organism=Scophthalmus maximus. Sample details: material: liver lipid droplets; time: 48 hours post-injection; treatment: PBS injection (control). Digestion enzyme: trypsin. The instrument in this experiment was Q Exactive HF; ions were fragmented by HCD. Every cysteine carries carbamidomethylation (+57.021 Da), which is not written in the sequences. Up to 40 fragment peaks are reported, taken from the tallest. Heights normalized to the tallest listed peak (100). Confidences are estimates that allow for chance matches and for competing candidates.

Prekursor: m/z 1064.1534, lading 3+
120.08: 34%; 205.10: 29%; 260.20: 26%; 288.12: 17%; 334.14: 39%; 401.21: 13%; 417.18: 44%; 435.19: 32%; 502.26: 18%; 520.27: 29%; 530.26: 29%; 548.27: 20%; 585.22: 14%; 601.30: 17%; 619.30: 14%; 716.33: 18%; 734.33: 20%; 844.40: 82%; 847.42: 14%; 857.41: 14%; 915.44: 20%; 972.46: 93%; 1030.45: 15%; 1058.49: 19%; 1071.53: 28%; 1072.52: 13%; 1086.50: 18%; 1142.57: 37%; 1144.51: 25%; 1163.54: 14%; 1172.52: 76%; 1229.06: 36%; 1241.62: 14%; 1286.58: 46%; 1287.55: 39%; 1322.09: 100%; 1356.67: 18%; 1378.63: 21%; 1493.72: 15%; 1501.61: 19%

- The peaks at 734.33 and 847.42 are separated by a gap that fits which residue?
  Peak-to-peak difference 113.09; matches leucine or isoleucine (L/I), residue mass 113.08.

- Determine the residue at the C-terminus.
  Lysine (K)

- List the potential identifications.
  1. FGETIADLGDLDDDGYHDVAVGAPQEDDLK 0.99

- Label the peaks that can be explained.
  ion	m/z
y2	260.20
y7	844.40
y8	915.44
y9	972.46
y10	1071.53
y11	1142.57
y12	1241.62
y13	1356.67
y14	1493.72
y16++	857.41
y20++	1086.50
y22++	1172.52
y23++	1229.06
y25++	1322.09
y26++	1378.63
b2	205.10
b3	334.14
b4	435.19
b5	548.27
b6	619.30
b7	734.33
b8	847.42
b25++	1286.58
b4-H2O	417.18
b5-H2O	530.26
b6-H2O	601.30
b7-H2O	716.33
a5	520.27
p-NH3+++	1058.49
int(GET)	288.12
int(GETI)	401.21
int(PQEDD)	585.22
imm. F	120.08

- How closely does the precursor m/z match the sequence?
  The calculated m/z comes out at 1064.1493, for an error of +3.8 ppm.

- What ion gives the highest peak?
  The peak at m/z 1322.09 is assigned to y25++, which represents the last 25 residues (ADLGDLDDDGYHDVAVGAPQEDDLK), charge 2+.

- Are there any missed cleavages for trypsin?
  None.

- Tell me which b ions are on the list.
  b2, b3, b4, b5, b6, b7, b8 and b25.